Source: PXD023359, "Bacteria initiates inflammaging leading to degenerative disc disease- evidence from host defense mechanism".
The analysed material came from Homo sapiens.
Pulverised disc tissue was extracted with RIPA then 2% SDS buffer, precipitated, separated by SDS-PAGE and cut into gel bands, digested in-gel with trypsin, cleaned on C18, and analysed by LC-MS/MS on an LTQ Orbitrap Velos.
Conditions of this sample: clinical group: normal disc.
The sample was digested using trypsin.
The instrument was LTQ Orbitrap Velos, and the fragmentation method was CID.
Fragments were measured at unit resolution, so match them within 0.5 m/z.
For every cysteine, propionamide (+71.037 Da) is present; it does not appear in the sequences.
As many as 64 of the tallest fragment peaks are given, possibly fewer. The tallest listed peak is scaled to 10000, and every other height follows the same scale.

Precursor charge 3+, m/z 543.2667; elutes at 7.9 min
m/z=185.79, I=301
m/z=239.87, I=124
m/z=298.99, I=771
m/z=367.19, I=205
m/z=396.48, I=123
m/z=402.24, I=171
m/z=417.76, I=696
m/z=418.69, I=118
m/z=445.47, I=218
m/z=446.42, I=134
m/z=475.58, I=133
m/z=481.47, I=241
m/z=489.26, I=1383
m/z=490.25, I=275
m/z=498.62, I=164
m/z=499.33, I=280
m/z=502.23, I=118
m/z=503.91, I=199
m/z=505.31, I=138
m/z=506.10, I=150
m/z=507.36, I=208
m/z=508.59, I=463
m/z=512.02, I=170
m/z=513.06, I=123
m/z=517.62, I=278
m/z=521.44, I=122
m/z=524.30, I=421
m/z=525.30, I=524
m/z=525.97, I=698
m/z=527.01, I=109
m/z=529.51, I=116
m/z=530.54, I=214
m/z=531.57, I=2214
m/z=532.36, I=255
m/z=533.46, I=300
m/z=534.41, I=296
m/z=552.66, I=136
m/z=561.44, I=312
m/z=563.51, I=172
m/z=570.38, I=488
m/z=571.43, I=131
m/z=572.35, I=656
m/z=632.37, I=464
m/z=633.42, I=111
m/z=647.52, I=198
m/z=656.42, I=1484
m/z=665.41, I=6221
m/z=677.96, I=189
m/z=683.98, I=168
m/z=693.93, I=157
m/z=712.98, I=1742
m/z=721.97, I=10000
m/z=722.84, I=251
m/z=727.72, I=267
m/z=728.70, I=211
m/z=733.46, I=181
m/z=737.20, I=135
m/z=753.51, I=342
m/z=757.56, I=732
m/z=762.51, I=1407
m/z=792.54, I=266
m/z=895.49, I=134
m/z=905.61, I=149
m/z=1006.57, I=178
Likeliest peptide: NALWHTGDTE[Methyl]SQVR (90%)
Modified residues: methylation on E10; Chemical formula: C69H106N22O24; Calculated mass: 1626.7750 Da; Error: +2.0 ppm; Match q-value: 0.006; Source protein: Cartilage oligomeric matrix protein (COMP, P49747); Species: Homo sapiens; Observed mass: 1626.778 Da; Order not shown by the fragments: H5-D8, S11-R14
Fragment matches: 298.99 b3, 367.19 y6^2+, 489.26 y4, 490.25 y4 isotope, 570.38 b10^2+, 572.35 y10^2+, 632.37 y5, 633.42 y5 isotope, 656.42 y11-18^2+, 665.41 y11^2+, 712.98 y12-18^2+, 721.97 y12^2+, 757.56 y13^2+